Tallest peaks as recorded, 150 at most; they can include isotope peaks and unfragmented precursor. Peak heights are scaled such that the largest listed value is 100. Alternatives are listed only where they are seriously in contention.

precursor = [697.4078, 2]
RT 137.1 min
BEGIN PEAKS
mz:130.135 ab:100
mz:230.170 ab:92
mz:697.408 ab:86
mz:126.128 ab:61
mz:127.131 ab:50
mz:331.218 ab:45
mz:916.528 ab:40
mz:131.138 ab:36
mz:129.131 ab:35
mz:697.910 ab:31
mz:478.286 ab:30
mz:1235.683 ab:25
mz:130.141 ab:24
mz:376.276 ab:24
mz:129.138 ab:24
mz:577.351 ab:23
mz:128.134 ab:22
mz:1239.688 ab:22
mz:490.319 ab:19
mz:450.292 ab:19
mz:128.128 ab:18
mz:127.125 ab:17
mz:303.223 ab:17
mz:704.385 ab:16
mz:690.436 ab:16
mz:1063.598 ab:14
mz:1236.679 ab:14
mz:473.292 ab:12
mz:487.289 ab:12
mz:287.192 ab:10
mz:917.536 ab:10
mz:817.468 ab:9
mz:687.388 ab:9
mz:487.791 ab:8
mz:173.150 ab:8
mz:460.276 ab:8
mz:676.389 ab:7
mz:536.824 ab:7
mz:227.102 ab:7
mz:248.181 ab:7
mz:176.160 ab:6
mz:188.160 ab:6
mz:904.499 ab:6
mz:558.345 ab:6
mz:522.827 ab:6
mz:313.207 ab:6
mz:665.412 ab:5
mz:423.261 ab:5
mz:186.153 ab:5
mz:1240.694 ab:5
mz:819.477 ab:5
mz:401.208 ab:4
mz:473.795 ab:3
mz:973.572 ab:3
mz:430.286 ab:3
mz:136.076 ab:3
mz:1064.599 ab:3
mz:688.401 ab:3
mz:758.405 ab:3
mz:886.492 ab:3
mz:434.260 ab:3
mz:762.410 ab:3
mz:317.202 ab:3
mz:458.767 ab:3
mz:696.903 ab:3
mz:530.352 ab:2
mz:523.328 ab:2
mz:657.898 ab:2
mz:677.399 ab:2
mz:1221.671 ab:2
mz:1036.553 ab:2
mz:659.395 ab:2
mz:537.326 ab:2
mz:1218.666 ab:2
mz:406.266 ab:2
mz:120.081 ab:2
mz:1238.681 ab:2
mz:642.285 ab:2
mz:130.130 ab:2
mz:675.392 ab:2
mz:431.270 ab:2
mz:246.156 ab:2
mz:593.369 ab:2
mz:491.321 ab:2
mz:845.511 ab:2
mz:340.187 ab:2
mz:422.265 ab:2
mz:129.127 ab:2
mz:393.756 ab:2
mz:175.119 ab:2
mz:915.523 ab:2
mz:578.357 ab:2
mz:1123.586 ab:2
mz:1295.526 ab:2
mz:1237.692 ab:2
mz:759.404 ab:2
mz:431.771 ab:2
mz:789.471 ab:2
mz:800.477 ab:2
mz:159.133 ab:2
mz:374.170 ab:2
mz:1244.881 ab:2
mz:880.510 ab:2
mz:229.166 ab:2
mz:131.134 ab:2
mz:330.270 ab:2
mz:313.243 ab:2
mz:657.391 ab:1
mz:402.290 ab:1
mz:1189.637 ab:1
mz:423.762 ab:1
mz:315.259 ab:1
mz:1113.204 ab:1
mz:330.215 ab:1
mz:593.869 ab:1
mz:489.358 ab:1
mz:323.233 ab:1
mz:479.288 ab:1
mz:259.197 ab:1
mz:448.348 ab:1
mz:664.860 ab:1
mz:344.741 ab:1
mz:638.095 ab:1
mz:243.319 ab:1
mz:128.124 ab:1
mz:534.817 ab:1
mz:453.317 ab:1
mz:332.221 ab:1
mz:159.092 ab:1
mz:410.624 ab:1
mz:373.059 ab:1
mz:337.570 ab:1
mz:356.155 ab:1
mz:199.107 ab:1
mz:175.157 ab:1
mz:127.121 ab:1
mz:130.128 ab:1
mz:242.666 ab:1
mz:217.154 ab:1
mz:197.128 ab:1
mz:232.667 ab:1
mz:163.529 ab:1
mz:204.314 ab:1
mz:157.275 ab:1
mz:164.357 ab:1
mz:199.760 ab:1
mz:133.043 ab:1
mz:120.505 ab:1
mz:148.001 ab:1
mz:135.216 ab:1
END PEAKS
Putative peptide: [+229.1629]-TFPELSNK[+229.1629]
Assignment confidence: confident
Alternatives: -
Modified residues: a TMT 6/10/11-plex tag on the N-terminus and a TMT 6/10/11-plex tag on K8; Formula: C58[13C]8H106N12[15N]2O18; Theoretical neutral mass: 1392.8019 Da; Mass error: -0.6 ppm; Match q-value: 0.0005; Protein: Beta-hexosaminidase subunit beta (HEXB, P07686); Location: 250-257; Organism: Homo sapiens
Marked peaks: 376.276 = y1 +K[+229.1629], 490.319 = y2 +N, 577.351 = y3 +S, 690.436 = y4 +L, 819.477 = y5 +E, 916.528 = y6 +P, 458.767 = y6++, 1063.598 = y7 +F, 331.218 = b1 +[+229.1629]-T, 478.286 = b2 +F, 704.385 = b4 +PE, 817.468 = b5 +L, 904.499 = b6 +S, 473.292 = y2-NH3, 460.276 = b2-H2O, 886.492 = b6-H2O, 303.223 = a1, 450.292 = a2, 676.389 = a4, 789.471 = a5, 688.401 = p-H2O++, 697.408 = p++, 199.107 = int PE-CO, 227.102 = int PE, 340.187 = int PEL, 374.170 = int FPE, 120.081 = immonium F, 230.170 = tag ion, 126.128 = reporter ion, 127.121 = reporter ion, 127.125 = reporter ion, 127.131 = reporter ion, 128.124 = reporter ion, 128.128 = reporter ion, 128.134 = reporter ion, 129.127 = reporter ion, 129.131 = reporter ion, 129.138 = reporter ion, 130.128 = reporter ion, 130.130 = reporter ion, 130.135 = reporter ion, 130.141 = reporter ion, 131.134 = reporter ion, 131.138 = reporter ion, 332.221 = b1 13C, 479.288 = b2 13C, 491.321 = y2 13C, 578.357 = y3 13C, 697.910 = p++ 13C, 917.536 = y6 13C, 1064.599 = y7 13C

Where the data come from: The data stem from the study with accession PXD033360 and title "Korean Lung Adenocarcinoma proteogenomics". Taxonomy: Homo sapiens. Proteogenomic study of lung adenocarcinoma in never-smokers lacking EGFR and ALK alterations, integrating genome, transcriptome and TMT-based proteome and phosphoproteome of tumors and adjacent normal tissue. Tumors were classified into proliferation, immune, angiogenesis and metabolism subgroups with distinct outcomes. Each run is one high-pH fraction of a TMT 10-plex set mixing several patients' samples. The sample: material: lung tissue; clinical group: never-smoker lung adenocarcinoma without EGFR or ALK alteration; extract: tryptic peptides, high-pH reversed-phase fraction, global proteome; fraction: 8. Digestion: trypsin. Acquisition: HCD on Q Exactive.